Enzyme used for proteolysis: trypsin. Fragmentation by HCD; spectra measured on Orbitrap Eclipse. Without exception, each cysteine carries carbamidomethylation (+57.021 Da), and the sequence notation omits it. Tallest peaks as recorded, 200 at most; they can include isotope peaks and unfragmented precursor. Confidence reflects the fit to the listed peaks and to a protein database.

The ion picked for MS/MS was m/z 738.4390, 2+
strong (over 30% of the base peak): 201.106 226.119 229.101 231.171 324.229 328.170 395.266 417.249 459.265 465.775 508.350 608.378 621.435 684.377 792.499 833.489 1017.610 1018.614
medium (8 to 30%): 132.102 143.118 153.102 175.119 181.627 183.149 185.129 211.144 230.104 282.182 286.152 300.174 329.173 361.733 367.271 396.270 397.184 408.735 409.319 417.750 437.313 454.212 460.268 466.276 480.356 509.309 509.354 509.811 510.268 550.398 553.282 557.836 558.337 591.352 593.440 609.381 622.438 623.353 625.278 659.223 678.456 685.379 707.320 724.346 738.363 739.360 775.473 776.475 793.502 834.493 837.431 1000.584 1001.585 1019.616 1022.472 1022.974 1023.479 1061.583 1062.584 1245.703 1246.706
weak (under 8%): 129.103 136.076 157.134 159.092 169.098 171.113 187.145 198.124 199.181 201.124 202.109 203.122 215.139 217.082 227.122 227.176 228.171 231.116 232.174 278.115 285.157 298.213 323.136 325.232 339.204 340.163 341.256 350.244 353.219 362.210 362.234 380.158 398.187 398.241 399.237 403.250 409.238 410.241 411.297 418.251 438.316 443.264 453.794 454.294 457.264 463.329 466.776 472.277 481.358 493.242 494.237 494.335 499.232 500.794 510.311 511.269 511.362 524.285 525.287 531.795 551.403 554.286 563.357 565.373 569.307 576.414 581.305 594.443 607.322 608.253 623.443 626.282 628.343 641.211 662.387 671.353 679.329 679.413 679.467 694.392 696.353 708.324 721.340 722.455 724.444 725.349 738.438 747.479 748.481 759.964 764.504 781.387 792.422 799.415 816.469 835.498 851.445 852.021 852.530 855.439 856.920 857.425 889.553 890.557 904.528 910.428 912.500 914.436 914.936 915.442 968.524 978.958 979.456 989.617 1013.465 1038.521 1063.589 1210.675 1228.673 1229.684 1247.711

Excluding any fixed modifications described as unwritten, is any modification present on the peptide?
Modifications to report: none.

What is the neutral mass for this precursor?
Using (m/z − 1.00728) × 2, the mass is 1474.863 Da.

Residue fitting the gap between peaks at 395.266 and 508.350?
The observed gap, 113.084, agrees with the residue mass of leucine or isoleucine (L/I), 113.084.

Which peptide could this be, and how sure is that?
LAPLLLGNPQPMVL
Chance of being right: 99%

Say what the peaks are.
132.102 y1; 231.171 y2; 362.210 y3; 459.265 y4; 684.377 y6; 855.439 y8; 968.524 y9; 185.129 b2; 282.182 b3; 395.266 b4; 508.350 b5; 621.435 b6; 678.456 b7; 792.499 b8; 889.553 b9; 1017.610 b10; 1245.703 b12; 781.387 y7-NH3; 775.473 b8-NH3; 1000.584 b10-NH3; 1228.673 b12-NH3; 157.134 a2; 367.271 a4; 480.356 a5; 593.440 a6; 764.504 a8; 989.617 a10; 738.438 parent++; 285.157 internal LGN; 324.229 internal PLL; 328.170 internal PMV; 340.163 internal NPQ; 397.184 internal GNPQ; 398.241 internal LLGN; 437.313 internal PLLL; 454.212 internal PQPM; 494.335 internal PLLLG; 553.282 internal PQPMV; 608.378 internal PLLLGN; 232.174 y2 isotope; 325.232 internal PLL isotope; 329.173 internal PMV isotope; 396.270 b4 isotope; 398.187 internal GNPQ isotope; 438.316 internal PLLL isotope; 460.268 y4 isotope; 481.358 a5 isotope; 509.354 b5 isotope; 554.286 internal PQPMV isotope; 594.443 a6 isotope; 609.381 internal PLLLGN isotope; 622.438 b6 isotope; 623.443 b6 2nd isotope; 685.379 y6 isotope; 776.475 b8-NH3 isotope; 793.502 b8 isotope; 890.557 b9 isotope; 1001.585 b10-NH3 isotope; 1018.614 b10 isotope; 1019.616 b10 2nd isotope; 1229.684 b12-NH3 isotope; 1246.706 b12 isotope; 1247.711 b12 2nd isotope

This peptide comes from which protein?
Anaphase-promoting complex subunit 1 (Anapc1, A0A8C2N0R8), residues 1931 to 1944; number of other genes with the same peptide: 1.